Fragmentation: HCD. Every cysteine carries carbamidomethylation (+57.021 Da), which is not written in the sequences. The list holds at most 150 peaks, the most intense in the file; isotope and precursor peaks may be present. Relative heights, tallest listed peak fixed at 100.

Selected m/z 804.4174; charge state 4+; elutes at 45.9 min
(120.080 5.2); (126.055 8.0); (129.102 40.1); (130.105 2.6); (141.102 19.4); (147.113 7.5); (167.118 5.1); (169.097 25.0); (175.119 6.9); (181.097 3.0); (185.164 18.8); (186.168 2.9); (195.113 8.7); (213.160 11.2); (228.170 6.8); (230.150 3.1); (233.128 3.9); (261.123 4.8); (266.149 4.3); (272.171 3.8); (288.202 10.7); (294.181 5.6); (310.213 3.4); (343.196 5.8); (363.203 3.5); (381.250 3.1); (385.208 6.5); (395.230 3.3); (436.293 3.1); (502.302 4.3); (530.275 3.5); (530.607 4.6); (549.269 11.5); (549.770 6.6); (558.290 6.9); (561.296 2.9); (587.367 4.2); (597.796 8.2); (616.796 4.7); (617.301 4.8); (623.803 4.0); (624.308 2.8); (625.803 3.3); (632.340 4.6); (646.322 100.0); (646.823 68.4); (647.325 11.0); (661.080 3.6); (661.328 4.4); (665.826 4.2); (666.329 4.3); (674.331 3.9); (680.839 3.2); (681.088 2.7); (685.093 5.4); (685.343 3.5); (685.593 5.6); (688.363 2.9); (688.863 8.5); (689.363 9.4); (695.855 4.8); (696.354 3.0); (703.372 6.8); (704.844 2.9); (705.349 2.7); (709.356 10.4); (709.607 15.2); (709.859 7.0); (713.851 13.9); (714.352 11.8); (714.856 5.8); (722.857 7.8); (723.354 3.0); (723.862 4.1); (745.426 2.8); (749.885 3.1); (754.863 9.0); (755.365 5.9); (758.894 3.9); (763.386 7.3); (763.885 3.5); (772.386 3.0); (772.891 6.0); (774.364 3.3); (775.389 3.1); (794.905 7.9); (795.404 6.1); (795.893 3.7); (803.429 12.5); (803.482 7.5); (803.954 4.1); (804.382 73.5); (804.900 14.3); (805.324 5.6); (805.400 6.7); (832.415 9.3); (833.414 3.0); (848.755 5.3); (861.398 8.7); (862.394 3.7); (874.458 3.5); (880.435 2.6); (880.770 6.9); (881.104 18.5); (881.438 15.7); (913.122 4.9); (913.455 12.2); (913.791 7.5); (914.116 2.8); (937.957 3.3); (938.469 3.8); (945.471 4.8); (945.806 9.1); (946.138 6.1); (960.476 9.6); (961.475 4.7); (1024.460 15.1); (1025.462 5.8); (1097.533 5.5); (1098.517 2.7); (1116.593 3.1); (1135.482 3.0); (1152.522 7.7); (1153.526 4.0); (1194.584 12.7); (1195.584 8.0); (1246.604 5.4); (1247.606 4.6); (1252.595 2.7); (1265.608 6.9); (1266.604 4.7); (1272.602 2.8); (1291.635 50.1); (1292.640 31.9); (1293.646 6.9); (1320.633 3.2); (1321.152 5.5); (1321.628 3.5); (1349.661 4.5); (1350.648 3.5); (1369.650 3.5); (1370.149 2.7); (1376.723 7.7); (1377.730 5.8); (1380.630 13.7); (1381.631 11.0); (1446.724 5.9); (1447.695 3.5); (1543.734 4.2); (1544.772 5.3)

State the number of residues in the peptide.
33 amino acid residues.

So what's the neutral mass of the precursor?
3213.640 Da [(m/z − 1.00728) × 4].

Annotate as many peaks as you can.
y1: 175.119
y2: 288.202
y5: 561.296
y6: 632.340
y7: 703.372
y8: 832.415
y9: 960.476
y10: 1097.533
y10²⁺: 549.269
y11: 1194.584
y11²⁺: 597.796
y12: 1291.635
y12²⁺: 646.322
y13²⁺: 695.855
y15²⁺: 794.905
y15³⁺: 530.275
y18²⁺: 880.435
y27³⁺: 880.770
y28³⁺: 913.122
y29³⁺: 945.471
b2: 213.160
b3: 310.213
b4: 381.250
a2: 185.164
int PAP: 266.149
int VPP: 294.181
int PAPP: 363.203
int PTVP: 395.230
int PPLK: 436.293
int PPPPL: 502.302
a2+i: 186.168
y15³⁺+i: 530.607
y10²⁺+i: 549.770
y12²⁺+i: 646.823
y12²⁺+2i: 647.325
y13²⁺+i: 696.354
y15²⁺+i: 795.404
y8+i: 833.414
y27³⁺+i: 881.104
y27³⁺+2i: 881.438
y28³⁺+i: 913.455
y28³⁺+2i: 913.791
y29³⁺+i: 945.806
y29³⁺+2i: 946.138
y9+i: 961.475
y11+i: 1195.584
y12+i: 1292.640
y12+2i: 1293.646

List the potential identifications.
1. LVPAPPPPLKDESGGGGGPTVPPHQEAASGELR	very high, 99%

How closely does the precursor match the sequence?
The calculated m/z is 804.4177, so the error is -0.4 ppm.

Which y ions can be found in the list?
y1, y2, y5, y6, y7, y8, y9, y10, y11, y12, y13, y15, y18, y27, y28 and y29.

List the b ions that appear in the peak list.
b2, b3 and b4.

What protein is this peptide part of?
7SK snRNA methylphosphate capping enzyme (MEPCE, Q7L2J0), residues 12 to 44.